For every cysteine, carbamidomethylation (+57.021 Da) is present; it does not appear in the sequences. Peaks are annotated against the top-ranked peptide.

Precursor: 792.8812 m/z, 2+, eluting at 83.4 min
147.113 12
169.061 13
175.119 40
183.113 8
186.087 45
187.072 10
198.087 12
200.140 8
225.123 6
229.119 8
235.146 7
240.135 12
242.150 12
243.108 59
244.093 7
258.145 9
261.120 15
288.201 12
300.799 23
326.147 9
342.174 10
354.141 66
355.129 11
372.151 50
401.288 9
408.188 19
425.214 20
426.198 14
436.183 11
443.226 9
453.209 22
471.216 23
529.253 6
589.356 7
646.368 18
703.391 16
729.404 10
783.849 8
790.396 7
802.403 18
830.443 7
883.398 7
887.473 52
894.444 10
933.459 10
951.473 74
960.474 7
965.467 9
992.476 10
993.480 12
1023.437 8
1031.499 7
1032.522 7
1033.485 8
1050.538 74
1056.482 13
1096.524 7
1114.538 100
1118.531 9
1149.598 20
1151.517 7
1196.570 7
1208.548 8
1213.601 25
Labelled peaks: 169.061 b2-H2O, 175.119 y1, 186.087 internal-GQ, 187.072 b2, 243.108 internal-GGQ, 244.093 b3, 288.201 y2, 342.174 internal-GGQV, 354.141 b4-H2O, 355.129 b4-NH3, 372.151 b4, 401.288 y3, 443.226 a5, 453.209 b5-H2O, 471.216 b5, 589.356 y5, 646.368 y6, 729.404 y7-CH4SO, 887.473 y9-CH4SO, 894.444 y8, 933.459 y9-H2O, 951.473 y9, 1050.538 y10-CH4SO, 1096.524 y10-H2O, 1114.538 y10, 1196.570 y11-NH3, 1213.601 y11
Proposed peptides:
  EGGQVYGTM[Oxidation]GGMLIR (99%)
Modified residues: oxidation on M9
Formula: C66H109N19O22S2
Calculated mass: 1583.7436 Da
Error: +2.7 ppm
Intensity explained: 66%
Bonds covered: 11 of 14
From protein: Proteasome subunit beta type-9 (Psmb9, P28077)
Location: 127-141
Taxon: Rattus norvegicus
Measured neutral mass: 1583.748 Da
Residues the ladder does not order: E1-G2, T8-M9, G11-M12

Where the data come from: Derived from Rattus norvegicus. Sample conditions: strain: Sprague-Dawley; material: liver; treatment: disulfiram; dose: 100 mg/kg body weight; medium: standard diet; time: 12 weeks. The digesting enzyme was trypsin. Fragmentation: HCD; instrument: Q Exactive.